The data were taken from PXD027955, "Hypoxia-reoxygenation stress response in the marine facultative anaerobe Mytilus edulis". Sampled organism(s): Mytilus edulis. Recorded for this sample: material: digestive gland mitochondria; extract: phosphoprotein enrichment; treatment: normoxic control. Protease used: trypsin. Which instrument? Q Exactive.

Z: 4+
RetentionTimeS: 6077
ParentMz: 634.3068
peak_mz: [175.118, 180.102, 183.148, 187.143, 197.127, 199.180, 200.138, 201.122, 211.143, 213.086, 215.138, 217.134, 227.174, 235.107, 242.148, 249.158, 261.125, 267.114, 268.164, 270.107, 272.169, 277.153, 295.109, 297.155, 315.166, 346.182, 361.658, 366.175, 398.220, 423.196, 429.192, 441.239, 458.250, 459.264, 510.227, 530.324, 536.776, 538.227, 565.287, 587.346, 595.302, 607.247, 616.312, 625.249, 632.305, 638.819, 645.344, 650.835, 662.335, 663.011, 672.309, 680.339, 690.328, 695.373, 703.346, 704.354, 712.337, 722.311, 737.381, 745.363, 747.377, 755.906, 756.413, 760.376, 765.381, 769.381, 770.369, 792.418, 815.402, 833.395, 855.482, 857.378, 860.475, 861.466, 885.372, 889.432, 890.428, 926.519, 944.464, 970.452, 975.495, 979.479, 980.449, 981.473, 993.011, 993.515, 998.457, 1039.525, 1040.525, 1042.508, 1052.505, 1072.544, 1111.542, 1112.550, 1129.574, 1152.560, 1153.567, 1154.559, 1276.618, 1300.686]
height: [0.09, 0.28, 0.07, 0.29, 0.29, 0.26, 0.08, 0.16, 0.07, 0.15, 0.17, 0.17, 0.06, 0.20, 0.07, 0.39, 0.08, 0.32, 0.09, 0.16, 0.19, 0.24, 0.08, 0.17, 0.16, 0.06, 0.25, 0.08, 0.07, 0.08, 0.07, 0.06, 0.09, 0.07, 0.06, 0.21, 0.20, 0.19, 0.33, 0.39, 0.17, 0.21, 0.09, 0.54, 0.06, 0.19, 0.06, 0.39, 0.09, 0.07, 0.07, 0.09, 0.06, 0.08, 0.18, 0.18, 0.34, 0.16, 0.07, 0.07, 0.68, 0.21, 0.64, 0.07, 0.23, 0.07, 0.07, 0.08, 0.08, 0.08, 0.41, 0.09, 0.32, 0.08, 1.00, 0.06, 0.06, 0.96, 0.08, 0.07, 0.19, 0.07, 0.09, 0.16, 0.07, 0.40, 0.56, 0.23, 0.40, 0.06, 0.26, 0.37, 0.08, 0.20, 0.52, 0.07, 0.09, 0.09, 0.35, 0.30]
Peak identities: 199.18 -> internal LI-CO | 201.12 -> a(2) | 213.09 -> internal PD | 227.17 -> internal LI | 249.16 -> internal YL-CO | 261.13 -> internal PY | 267.11 -> internal M[Oxidation]F-CO | 270.11 -> internal GPD | 277.15 -> internal YL | 295.11 -> internal M[Oxidation]F | 361.66 -> b(7)++ | 366.18 -> b(3) | 423.20 -> b(4) | 510.23 -> a(5) | 530.32 -> y(5) | 536.78 -> y(10)++ | 538.23 -> b(5) | 565.29 -> y(11)++ | 587.35 -> y(6) | 607.25 -> b(6)-H2O | 625.25 -> b(6) | 638.82 -> y(12)++ | 680.34 -> y(13)-CH4SO++ | 703.35 -> y(13)-H2O++ | 712.34 -> y(13)++ | 722.31 -> b(7) | 747.38 -> y(7) | 760.38 -> y(14)-NH3++ | 769.38 -> y(21)+++ | 857.38 -> a(8) | 860.48 -> y(8) | 885.37 -> b(8) | 975.50 -> y(9) | 980.45 -> b(9)-H2O | 998.46 -> b(9) | 1072.54 -> y(10) | 1111.54 -> b(10) | 1112.55 -> y(11)-NH3 | 1129.57 -> y(11) | 1153.57 -> y(21)++ | 1276.62 -> y(12)
Interpretation: N[Deamidated]LHGDSPYLIM[Oxidation]FGPDIC[Carbamidomethyl]GPGTKK (90%)
Mods: deamidation on N1, oxidation on M11 and carbamidomethylation on C17
Chemical formula: C112H172N28O35S2
Theoretical neutral mass: 2533.1981 Da
Error: -0.0 ppm
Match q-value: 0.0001
Measured neutral mass: 2533.198 Da
Residues whose order the peaks leave open: N1-L2, P19-K23